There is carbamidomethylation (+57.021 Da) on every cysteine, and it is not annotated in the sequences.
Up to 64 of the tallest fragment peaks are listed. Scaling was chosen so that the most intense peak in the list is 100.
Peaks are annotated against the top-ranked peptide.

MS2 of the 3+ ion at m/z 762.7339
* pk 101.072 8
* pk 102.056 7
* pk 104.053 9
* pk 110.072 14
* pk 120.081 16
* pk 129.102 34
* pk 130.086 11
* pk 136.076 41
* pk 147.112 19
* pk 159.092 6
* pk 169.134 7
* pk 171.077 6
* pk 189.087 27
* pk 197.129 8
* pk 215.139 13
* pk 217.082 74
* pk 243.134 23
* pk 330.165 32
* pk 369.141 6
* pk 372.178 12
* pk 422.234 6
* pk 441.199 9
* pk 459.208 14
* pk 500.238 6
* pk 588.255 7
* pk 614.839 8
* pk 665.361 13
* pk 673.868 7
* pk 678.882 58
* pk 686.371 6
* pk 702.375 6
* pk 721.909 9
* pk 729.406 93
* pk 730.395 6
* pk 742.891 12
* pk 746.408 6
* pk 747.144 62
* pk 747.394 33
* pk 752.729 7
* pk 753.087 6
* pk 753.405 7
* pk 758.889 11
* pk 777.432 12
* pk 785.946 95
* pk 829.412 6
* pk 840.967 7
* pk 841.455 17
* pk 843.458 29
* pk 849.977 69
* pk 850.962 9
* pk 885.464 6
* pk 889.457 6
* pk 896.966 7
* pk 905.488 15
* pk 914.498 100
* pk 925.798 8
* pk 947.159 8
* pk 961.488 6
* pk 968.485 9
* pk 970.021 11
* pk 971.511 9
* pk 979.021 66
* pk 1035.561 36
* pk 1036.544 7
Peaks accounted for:
mz,ion
147.112,y(1)
678.882,y(12)(2+)
729.406,y(13)(2+)
785.946,y(14)(2+)
849.977,y(15)(2+)
914.498,y(16)(2+)
979.021,y(17)(2+)
1035.561,y(18)(2+)
217.082,b(2)
330.165,b(3)
459.208,b(4)
588.255,b(5)
129.102,y(1)-18
130.086,y(1)-17
777.432,y(14)-17(2+)
840.967,y(15)-18(2+)
905.488,y(16)-18(2+)
970.021,y(17)-18(2+)
441.199,b(4)-18
961.488,b(17)-18(2+)
189.087,a(2)
169.134,int. PV-28
197.129,int. PV
215.139,int. LT
243.134,int. EL
372.178,int. ELE
500.238,int. LEEQ
101.072,imm. Q
102.056,imm. E
Best hit: SELEEQLTPVAEETRARLSK 90%
PTMs: none; Explained intensity: 68%; Cleavages seen: 8 of 19

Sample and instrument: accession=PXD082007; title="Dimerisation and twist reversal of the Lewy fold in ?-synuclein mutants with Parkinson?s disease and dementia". organism=Homo sapiens. Sarkosyl-insoluble pellets dissolved in hexafluoroisopropanol, dried, reduced/alkylated in urea, digested with Lys-C then trypsin, desalted on C18/Poros R3 stage tips; label-free LC-MS/MS on Q Exactive Plus Orbitrap. The sample: material: brain; extract: sarkosyl-insoluble fraction; clinical group: Parkinson's disease; method: label-free LC-MS/MS, Q Exactive Plus. Cleaved with trypsin. Fragmentation mode: HCD.